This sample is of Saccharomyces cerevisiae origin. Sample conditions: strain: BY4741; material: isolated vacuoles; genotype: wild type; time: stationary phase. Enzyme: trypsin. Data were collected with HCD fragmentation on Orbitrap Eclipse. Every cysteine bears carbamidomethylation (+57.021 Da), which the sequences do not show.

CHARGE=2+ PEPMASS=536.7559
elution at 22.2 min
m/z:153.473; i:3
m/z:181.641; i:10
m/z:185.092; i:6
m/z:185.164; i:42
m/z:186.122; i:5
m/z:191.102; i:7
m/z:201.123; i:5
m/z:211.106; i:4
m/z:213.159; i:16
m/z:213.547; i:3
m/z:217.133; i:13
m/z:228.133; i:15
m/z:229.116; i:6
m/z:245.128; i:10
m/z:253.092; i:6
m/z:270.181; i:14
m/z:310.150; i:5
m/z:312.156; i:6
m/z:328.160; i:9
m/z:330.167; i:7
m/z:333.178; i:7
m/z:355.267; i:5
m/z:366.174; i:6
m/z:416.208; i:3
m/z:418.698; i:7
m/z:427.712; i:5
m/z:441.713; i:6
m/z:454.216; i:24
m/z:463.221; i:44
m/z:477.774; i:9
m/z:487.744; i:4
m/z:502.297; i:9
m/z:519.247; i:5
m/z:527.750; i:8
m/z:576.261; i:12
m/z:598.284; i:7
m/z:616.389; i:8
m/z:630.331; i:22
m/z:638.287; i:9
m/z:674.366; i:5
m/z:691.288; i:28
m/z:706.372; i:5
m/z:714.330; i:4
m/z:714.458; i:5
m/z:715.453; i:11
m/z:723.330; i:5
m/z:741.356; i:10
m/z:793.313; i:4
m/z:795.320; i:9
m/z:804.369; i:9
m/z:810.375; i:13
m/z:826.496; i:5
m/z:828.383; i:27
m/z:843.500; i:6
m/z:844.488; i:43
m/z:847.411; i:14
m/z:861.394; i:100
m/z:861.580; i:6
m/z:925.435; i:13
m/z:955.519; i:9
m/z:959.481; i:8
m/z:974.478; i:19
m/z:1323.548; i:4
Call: FPSGDQLHTA, secure
Molecular formula: C47H69N13O16; Precursor mass error: -1.2 ppm; Matched intensity: 25%; Bonds covered: 5 of 9; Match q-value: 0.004; Precursor neutral mass: 1071.497 Da; Residues the ladder does not order: G4-L7, T9-A10
Marked peaks: 191.102 is y2, 217.133 is a2, 245.128 is b2, 310.150 is y3-H2O, 328.160 is y3, 454.216 is y9-H2O++, 463.221 is y9++, 527.750 is prec-H2O++, 598.284 is int PSGDQL, 741.356 is y7, 810.375 is y8-H2O, 828.383 is y8, 925.435 is y9